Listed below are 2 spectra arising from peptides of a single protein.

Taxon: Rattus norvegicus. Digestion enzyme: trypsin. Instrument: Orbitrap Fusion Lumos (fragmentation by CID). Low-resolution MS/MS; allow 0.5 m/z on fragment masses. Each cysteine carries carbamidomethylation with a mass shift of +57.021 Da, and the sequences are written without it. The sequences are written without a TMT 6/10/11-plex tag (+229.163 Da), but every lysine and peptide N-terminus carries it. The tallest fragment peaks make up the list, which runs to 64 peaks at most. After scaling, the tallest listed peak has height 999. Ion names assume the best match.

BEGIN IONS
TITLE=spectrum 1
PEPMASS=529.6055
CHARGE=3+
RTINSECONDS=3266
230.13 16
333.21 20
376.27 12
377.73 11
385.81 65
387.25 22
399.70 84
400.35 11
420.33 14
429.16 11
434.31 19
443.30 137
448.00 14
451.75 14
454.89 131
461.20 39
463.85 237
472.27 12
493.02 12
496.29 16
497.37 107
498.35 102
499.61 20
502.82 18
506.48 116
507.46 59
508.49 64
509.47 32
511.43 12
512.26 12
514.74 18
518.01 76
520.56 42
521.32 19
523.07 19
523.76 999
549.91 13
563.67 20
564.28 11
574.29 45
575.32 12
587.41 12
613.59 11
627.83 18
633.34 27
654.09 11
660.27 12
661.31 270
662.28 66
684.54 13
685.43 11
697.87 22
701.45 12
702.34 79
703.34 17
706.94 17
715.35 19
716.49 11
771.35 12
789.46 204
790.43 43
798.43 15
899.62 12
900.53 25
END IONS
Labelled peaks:
mz,ion
523.76,precursor-18^3
661.31,b3
463.85,y8^2
789.46,y7
443.30,b5^2
454.89,y8-18^2
399.70,b4^2
702.34,y6
662.28,b3 iso1
574.29,y5
790.43,y7 iso1
461.20,y4
633.34,a3
697.87,b10-18^2
563.67,b7^2
703.34,y6 iso1
575.32,y5 iso1
Potential peptides:
- MYHHSQLQGTR, probability 99%

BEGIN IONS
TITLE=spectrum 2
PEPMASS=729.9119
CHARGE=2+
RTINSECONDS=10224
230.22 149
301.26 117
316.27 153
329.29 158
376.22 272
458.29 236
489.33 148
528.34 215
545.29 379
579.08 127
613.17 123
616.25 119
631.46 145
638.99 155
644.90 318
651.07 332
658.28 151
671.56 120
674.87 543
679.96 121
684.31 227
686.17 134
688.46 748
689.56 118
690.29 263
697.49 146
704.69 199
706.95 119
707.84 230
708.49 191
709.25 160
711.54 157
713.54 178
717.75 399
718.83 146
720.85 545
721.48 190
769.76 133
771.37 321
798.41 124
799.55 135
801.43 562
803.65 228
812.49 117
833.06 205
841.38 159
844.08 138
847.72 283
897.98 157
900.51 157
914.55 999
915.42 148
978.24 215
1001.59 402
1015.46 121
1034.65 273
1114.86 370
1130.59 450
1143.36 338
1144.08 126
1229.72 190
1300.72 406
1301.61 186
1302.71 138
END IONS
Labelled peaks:
mz,ion
914.55,b6
688.46,b4
801.43,b5
720.85,precursor-18^2
1130.59,y9
1001.59,y8
545.29,y4
771.37,y6
458.29,b2
329.29,b1
900.51,y7
658.28,y5
915.42,b6 iso1
689.56,b4 iso1
301.26,a1
Potential peptides:
- VETELLPCLR, probability 99%

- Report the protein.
  Aflatoxin B1 aldehyde reductase member 2 (Akr7a2, Q8CG45).

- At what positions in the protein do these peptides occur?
  VETELLPCLR (215-224), MYHHSQLQGTR (307-317).

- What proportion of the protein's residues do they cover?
  That is 21 of 367 residues, so 6%.